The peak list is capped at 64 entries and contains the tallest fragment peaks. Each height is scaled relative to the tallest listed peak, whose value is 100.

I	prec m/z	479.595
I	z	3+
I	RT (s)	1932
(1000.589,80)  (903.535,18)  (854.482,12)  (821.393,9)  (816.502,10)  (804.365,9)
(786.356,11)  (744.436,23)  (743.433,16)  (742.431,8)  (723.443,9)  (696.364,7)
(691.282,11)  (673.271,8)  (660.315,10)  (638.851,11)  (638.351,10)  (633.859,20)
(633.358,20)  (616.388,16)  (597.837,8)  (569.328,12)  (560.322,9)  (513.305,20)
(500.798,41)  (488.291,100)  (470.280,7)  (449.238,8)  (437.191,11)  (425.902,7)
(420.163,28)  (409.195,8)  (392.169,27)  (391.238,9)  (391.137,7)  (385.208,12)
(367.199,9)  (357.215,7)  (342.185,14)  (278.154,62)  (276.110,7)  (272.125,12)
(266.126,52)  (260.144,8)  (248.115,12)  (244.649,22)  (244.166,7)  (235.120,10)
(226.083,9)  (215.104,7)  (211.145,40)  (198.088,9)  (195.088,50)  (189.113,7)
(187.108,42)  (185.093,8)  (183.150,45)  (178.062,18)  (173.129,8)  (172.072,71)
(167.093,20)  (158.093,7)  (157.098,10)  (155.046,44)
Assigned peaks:
y(2)	278.154
y(3)	391.238
y(4)	488.291
y(4)++	244.649
y(5)	616.388
y(7)	816.502
y(8)	903.535
y(9)	1000.589
y(9)++	500.798
y(10)++	569.328
y(11)++	597.837
y(12)++	633.358
b(2)	172.072
b(5)	437.191
b(9)	821.393
y(2)-H2O	260.144
y(4)-H2O	470.280
y(10)-H2O++	560.322
b(2)-NH3	155.046
b(3)-NH3	226.083
b(5)-NH3	420.163
b(8)-NH3	691.282
b(9)-NH3	804.365
a(5)	409.195
internal-PS-CO	157.098
internal-GH-CO	167.093
internal-PI-CO	183.150
internal-PS	185.093
internal-GH	195.088
internal-PI	211.145
internal-HP	235.120
internal-AGH	266.126
internal-PSS	272.125
internal-PIM	342.185
internal-PSSL	385.208
internal-PSSLK	513.305
y(12)++ iso1	633.859
Peptide: GNAGHPSSLKPIMK
Match confidence: very high, 99%
PTMs: none; Theoretical neutral mass: 1435.7606 Da; Explained intensity: 75%; Cleavages seen: 10 of 13; Measured neutral mass: 1435.763 Da; Cleavage: one end was not made by the enzyme; Order not shown by the fragments: G1-N2, S8-L9, M13-K14

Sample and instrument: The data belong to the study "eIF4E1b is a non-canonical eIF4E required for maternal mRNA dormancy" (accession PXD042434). Taxonomy: Danio rerio. The protease used was trypsin. Ion dissociation was performed by HCD.